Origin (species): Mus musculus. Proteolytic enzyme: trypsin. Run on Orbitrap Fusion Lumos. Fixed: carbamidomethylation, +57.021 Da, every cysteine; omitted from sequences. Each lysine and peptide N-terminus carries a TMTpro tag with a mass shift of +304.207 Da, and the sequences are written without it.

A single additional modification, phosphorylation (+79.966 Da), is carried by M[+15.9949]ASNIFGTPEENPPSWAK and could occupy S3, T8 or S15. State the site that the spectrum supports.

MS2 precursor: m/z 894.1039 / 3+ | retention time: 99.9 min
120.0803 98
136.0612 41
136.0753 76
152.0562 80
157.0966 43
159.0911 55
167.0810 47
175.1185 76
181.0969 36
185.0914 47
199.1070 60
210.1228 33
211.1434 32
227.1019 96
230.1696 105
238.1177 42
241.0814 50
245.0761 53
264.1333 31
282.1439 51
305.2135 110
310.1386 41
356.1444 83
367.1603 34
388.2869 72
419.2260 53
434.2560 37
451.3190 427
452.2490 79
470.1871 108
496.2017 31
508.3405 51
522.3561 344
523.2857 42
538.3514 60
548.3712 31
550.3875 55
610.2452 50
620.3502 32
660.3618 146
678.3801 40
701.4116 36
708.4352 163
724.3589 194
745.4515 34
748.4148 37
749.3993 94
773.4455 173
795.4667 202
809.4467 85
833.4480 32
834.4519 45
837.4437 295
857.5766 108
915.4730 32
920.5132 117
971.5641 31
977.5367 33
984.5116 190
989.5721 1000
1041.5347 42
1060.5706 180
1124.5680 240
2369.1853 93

Fits T8, not S3: b4+ at 724.3589, b5+ at 837.4437 and b6+ at 984.5116. Judged by y4+ at 795.4667 and y6+ at 989.5721, the fit is to T8 and not to S15. The modification is placed on T8, which gives M[+15.9949]ASNIFGT[+79.9663]PEENPPSWAK.

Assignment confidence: high, 99%
Annotated peaks:
imm(F): 120.0803
internal-PS-CO: 157.0966
imm(W): 159.0911
internal-PS-H2O: 167.0810
internal-PS: 185.0914
internal-PE-CO: 199.1070
internal-PE: 227.1019
internal-PPS-H2O: 264.1333
internal-PPS: 282.1439
cleaved tag: 305.2135
internal-PEE: 356.1444
y1+: 451.3190
b1+: 452.2490
internal-PEEN: 470.1871
y2+: 522.3561
b2+: 523.2857
b4-CH4SO+: 660.3618
y3+: 708.4352
b4+: 724.3589
b5-CH4SO+: 773.4455
y4+: 795.4667
a5+: 809.4467
b5+: 837.4437
b6-CH4SO+: 920.5132
y6-H2O+: 971.5641
b7-CH4SO+: 977.5367
b6+: 984.5116
y6+: 989.5721
b7+: 1041.5347
b8-H3PO4+: 1124.5680